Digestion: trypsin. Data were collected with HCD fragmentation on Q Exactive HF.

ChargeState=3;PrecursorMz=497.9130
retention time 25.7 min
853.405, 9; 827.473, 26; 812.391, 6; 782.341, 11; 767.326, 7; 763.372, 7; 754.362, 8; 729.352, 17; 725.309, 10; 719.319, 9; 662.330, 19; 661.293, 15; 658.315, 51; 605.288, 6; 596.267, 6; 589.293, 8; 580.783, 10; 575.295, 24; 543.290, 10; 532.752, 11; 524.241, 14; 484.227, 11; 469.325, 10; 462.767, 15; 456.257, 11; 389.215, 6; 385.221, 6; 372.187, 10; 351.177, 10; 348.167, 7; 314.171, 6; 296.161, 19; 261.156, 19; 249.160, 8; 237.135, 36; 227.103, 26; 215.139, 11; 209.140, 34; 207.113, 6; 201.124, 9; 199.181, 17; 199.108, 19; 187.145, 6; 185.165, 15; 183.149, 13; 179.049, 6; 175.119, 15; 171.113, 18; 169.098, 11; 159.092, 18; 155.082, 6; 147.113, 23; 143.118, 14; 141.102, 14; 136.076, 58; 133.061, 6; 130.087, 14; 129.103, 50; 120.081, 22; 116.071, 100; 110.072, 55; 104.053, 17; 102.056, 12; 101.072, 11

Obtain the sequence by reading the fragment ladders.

For the precursor at m/z 497.9130 in charge state 3+, the neutral mass is 1490.717 Da.

Reading from the C-terminal end, the y series starts at water plus a proton (19.018):
y1 147.113: +128.095 = K
y2 261.156: +114.043 = N
y3 389.215: +128.059 = Q
y4 575.295: +186.080 = W
y5 662.330: +87.035 = S
y6 763.372: +101.042 = T
From: last y ion; to: whole peptide (MH+); difference: 728.35 = a gap, left open

b ladder as read from the N-terminus, with a proton (1.007) as the base:
b 385.221: +384.214 = a gap, left open
b 456.257: +71.036 = A
b 543.290: +87.033 = S
b 658.315: +115.025 = D
b 729.352: +71.037 = A

Putting the steps together: {384.214}ASDATSWQNK. This is not a full sequence.

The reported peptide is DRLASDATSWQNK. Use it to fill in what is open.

DRL weighs 384.212, for the gap of 384.214.
Peptide mass: 1490.711 Da (calculated).

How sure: 0.99
Fragment annotation: 658.315 [b(6)], 129.103 [y(1)-H2O], 575.295 [y(4)], 147.113 [y(1)], 662.330 [y(5)], 261.156 [y(2)], 159.092 [Imm-W], 729.352 [b(7)], 130.087 [y(1)-NH3], 101.072 [Imm-Q], 456.257 [b(4)], 372.187 [y(3)-NH3], 543.290 [b(5)], 763.372 [y(6)], 389.215 [y(3)], 812.391 [b(8)-H2O], 385.221 [b(3)]